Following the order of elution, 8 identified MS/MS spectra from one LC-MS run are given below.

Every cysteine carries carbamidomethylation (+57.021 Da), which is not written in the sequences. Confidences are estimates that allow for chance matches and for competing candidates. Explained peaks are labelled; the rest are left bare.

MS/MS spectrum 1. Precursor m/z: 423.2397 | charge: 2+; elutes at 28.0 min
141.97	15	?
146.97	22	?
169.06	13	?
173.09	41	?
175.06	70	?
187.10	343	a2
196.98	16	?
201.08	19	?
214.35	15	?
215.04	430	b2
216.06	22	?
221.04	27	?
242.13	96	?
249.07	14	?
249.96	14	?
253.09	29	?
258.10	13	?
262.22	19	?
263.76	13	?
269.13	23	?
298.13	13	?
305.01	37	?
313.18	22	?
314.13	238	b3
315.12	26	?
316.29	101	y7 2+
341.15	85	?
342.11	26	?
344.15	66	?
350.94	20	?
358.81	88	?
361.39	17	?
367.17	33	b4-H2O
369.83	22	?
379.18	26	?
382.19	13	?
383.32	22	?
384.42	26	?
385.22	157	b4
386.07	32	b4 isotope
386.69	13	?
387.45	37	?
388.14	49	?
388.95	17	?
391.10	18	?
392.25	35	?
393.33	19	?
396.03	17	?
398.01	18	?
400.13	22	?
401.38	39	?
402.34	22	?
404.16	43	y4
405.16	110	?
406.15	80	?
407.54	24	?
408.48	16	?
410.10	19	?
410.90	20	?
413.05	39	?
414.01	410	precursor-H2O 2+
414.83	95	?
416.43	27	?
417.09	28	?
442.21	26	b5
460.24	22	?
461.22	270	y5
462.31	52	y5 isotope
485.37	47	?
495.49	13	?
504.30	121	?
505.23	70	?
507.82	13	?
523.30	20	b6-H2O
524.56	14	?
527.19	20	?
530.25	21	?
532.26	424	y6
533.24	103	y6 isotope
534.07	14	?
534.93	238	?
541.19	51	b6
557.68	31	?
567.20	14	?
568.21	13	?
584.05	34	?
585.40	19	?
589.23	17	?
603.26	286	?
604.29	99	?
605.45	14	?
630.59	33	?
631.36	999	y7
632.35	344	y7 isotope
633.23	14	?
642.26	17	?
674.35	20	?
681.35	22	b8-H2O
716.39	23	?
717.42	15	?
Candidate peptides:
1) DVVAGVTGK 0.99
Error: -0.7 ppm | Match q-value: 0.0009 | Neutral mass: 844.465 Da | Residues the ladder does not order: D1-V2, T7-K9

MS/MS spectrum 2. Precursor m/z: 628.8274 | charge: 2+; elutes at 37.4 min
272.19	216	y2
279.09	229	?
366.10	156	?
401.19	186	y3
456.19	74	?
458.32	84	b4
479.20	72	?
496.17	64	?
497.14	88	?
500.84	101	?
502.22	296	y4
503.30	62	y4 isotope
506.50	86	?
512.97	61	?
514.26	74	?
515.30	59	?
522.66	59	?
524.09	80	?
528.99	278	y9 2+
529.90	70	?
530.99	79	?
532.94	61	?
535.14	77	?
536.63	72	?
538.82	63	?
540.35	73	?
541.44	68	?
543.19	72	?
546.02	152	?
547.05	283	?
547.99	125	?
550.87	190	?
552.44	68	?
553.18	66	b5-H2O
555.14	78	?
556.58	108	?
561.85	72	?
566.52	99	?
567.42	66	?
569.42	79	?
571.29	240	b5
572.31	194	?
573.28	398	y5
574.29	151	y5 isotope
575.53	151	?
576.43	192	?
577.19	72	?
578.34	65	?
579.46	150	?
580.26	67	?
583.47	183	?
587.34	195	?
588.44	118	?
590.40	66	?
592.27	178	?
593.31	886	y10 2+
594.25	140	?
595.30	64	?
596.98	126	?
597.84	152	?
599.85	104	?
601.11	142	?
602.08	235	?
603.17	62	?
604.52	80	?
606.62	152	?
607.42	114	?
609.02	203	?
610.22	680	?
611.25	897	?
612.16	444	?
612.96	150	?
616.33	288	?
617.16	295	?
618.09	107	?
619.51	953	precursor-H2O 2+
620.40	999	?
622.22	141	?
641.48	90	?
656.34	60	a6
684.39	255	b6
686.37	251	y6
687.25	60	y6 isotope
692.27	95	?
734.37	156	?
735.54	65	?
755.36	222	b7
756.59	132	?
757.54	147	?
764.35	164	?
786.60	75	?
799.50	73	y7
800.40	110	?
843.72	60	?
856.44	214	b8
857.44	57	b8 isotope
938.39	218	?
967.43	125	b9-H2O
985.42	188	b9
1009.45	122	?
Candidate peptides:
1) AEEQLLATEPR 0.99
Error: -0.5 ppm | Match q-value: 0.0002 | Neutral mass: 1255.640 Da | Residues the ladder does not order: E3-Q4, P10-R11

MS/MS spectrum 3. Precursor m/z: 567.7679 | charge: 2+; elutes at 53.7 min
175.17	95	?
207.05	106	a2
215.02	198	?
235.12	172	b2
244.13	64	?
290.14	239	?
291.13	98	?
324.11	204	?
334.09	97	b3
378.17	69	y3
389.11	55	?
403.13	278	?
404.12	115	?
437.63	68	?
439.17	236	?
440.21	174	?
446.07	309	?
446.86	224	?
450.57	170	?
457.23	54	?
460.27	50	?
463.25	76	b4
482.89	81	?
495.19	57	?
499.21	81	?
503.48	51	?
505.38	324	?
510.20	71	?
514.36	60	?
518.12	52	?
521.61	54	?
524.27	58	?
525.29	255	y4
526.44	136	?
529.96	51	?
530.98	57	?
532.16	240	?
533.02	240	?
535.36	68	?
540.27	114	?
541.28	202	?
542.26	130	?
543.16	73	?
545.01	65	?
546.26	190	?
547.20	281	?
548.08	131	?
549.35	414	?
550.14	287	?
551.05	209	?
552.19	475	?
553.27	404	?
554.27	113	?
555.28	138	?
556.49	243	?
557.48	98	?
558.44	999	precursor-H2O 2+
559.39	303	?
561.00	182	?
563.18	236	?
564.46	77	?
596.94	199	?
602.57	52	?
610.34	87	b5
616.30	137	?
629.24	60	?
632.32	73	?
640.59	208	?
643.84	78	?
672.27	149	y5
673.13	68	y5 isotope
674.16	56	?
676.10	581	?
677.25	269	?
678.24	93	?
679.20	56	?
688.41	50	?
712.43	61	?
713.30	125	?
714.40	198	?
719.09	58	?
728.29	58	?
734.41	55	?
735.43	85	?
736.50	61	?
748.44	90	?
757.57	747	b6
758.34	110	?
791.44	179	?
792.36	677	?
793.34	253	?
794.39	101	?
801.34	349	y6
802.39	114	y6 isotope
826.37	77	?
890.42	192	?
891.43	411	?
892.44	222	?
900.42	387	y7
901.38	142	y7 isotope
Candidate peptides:
1) AYVEFFCAK 0.99
Error: -0.3 ppm | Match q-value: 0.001 | Neutral mass: 1133.521 Da | Residues the ladder does not order: A1-Y2, C7-K9

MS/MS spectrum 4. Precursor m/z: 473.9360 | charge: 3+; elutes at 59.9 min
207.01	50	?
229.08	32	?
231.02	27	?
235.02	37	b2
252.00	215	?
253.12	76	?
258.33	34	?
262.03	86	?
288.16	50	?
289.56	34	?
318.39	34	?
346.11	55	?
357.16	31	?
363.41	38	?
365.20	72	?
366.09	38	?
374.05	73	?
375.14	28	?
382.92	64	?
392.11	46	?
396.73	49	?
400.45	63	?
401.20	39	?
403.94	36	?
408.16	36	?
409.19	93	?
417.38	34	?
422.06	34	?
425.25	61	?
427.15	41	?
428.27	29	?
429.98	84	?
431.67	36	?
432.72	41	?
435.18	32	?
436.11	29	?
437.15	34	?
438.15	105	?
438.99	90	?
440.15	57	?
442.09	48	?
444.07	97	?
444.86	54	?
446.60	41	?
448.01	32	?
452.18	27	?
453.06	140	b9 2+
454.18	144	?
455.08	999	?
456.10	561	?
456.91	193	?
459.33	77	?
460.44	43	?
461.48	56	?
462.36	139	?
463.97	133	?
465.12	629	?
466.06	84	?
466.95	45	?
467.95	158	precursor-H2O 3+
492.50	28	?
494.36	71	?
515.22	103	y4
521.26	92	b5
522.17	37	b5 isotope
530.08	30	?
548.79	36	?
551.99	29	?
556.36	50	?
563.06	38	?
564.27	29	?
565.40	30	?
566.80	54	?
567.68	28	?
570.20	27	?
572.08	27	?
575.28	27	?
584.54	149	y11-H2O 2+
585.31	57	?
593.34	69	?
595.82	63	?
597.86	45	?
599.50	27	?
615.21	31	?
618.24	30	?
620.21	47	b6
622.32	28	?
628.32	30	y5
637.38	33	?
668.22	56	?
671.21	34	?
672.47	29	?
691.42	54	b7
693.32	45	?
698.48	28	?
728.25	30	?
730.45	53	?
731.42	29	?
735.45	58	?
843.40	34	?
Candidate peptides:
1) AYAQSVATLNLLR 0.90
Error: -1.4 ppm | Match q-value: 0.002 | Neutral mass: 1418.786 Da | Residues the ladder does not order: A1-Y2, A3-S5, N10-R13

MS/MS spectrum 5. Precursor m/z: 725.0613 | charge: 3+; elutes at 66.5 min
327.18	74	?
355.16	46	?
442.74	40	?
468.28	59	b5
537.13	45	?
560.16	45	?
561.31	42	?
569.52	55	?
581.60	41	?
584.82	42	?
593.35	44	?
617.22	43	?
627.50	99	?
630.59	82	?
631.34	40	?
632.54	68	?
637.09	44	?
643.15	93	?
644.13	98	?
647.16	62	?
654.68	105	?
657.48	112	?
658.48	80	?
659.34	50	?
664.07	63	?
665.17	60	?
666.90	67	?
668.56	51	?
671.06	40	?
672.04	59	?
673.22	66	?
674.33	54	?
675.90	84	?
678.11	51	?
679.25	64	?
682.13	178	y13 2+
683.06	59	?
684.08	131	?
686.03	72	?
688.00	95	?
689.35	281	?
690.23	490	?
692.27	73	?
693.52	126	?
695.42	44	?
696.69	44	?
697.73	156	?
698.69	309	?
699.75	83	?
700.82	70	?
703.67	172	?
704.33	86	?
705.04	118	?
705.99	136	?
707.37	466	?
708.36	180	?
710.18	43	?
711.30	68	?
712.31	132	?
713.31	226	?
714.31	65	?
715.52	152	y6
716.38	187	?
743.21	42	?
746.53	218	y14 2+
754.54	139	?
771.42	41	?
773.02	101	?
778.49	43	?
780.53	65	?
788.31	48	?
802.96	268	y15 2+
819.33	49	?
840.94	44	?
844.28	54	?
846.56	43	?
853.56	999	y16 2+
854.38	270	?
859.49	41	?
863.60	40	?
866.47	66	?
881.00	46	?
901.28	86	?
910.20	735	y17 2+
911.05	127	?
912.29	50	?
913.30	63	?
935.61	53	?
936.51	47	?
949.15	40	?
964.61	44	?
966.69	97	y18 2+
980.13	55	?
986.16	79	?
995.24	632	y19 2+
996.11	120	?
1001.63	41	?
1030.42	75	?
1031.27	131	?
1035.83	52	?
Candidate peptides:
1) IAGLITLEAEDSSASLDALKR 0.99
Error: -0.8 ppm | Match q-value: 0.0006 | Neutral mass: 2172.162 Da | Residues the ladder does not order: I1-A2, A9-S15, L16-R21

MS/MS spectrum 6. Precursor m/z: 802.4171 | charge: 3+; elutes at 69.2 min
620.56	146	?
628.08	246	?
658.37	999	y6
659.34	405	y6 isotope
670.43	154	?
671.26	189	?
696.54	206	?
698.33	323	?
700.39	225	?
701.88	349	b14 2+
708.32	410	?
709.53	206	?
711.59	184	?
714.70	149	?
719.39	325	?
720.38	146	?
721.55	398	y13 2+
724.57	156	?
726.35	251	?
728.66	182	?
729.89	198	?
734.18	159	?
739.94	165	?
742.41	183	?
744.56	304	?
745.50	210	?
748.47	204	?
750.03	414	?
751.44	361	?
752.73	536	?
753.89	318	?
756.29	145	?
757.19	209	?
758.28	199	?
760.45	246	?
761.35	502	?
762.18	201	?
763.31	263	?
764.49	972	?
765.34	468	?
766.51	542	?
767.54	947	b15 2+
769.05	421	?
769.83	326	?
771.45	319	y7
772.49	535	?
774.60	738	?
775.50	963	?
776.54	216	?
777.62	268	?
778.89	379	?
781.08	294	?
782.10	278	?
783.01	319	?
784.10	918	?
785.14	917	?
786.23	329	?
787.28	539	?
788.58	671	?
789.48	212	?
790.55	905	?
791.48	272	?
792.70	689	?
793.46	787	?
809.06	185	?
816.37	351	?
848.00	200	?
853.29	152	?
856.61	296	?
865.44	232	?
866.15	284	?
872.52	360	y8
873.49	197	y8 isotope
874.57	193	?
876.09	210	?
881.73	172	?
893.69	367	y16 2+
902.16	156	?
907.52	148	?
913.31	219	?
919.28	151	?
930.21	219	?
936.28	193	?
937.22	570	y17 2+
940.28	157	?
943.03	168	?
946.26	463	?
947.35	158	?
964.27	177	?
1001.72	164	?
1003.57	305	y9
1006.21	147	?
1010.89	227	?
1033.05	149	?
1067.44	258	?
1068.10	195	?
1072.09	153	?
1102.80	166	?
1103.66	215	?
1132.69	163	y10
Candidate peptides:
1) EAAGGFSSTRPVIEMTIPSVLDK 0.99
Error: -0.6 ppm | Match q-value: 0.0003 | Neutral mass: 2404.229 Da | Residues the ladder does not order: E1-F6, S8-R10, P11-I13, P18-K23

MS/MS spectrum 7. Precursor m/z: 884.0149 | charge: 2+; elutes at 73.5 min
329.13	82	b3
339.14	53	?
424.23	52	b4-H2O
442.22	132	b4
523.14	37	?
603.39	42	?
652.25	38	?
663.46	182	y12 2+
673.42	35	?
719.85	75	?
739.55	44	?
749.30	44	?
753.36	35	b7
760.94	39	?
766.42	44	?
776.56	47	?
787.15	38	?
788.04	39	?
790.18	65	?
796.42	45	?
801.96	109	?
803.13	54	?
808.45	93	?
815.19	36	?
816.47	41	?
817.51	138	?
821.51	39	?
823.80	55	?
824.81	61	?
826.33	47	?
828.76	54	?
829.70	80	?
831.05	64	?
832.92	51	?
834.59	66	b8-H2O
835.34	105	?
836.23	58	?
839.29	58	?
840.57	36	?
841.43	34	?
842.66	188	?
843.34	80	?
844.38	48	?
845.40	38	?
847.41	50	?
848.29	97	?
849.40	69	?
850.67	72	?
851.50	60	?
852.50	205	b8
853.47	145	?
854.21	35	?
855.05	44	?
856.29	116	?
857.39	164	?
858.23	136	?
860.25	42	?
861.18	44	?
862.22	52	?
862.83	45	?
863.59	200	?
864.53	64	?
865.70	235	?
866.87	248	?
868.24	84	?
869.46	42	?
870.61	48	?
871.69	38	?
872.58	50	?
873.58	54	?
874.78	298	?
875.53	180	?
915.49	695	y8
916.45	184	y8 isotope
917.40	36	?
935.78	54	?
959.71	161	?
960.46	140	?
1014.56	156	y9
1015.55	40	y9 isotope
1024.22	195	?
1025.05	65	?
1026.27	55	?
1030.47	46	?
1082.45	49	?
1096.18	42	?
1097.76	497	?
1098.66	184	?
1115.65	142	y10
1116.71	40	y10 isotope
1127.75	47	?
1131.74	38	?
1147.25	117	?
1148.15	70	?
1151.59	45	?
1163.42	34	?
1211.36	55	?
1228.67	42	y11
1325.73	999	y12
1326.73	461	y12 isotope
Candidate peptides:
1) QSLLPLTVPINTETLK 0.90
Error: -2.1 ppm | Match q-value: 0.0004 | Neutral mass: 1766.015 Da | Residues the ladder does not order: Q1-L3, P9-K16

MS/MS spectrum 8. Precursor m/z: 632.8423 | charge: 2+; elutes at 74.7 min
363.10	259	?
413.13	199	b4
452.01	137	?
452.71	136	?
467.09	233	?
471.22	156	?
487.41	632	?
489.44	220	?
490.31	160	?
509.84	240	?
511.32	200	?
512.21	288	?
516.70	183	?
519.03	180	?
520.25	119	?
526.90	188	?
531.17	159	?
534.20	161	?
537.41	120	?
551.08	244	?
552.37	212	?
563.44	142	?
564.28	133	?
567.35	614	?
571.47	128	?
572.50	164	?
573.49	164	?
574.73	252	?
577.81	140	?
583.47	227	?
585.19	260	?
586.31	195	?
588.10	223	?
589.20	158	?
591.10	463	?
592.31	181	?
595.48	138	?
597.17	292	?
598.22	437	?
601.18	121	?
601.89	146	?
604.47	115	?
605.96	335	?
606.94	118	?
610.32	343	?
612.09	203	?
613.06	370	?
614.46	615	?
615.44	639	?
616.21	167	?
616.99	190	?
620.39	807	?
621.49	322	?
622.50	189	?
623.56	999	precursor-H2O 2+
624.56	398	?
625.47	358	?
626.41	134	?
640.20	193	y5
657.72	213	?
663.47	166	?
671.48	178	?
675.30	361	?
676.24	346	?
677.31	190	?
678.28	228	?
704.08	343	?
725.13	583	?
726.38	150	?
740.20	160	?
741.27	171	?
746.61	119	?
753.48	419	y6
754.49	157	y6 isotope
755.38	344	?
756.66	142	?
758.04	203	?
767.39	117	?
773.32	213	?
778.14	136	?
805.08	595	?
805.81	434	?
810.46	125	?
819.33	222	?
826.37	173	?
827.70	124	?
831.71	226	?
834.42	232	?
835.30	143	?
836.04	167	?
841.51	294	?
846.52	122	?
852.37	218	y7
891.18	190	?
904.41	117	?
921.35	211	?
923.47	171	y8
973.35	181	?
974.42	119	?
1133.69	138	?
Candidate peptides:
1) DIIAVLDQYSK 0.90
Error: -0.8 ppm | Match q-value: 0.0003 | Neutral mass: 1263.670 Da | Residues the ladder does not order: D1-I3, D7-K11

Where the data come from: enzyme=trypsin. Ion dissociation was performed by CID. Expect fragment mass errors of up to 0.5 m/z.